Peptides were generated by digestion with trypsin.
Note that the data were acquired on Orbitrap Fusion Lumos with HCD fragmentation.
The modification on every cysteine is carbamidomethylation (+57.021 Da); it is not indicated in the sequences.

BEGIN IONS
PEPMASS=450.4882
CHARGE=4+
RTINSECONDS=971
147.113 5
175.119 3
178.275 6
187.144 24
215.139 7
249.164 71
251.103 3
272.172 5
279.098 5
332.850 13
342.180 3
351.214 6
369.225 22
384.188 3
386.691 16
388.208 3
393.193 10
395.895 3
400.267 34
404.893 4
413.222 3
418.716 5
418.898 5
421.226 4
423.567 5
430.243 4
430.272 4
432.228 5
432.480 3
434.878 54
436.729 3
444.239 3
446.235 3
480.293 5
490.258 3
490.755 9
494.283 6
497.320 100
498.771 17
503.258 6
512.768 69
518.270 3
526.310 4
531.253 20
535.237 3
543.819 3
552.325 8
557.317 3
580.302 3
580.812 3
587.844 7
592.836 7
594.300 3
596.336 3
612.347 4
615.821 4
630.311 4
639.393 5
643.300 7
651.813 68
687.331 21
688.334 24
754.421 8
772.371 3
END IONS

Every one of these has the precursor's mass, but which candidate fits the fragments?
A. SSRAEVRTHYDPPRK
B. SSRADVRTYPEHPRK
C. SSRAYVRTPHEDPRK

Chosen: A (SSRAEVRTHYDPPRK).

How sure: very high
Fragment matches: 147.11 is y1, 400.27 is y3, 497.32 is y4, 249.16 is y4++, 612.35 is y5, 388.21 is y6++, 423.57 is y10+++, 490.26 is y12+++, 531.25 is b5, 444.24 is b8++, 512.77 is b9++, 342.18 is b9+++, 594.30 is b10++, 651.81 is b11++, 434.88 is b11+++, 480.29 is y4-NH3, 643.30 is b11-NH3++, 503.26 is a5, 446.24 is precursor-NH3++++, 251.10 is YD-CO internal, 279.10 is YD internal, 351.21 is PPR internal, 494.28 is VRTH internal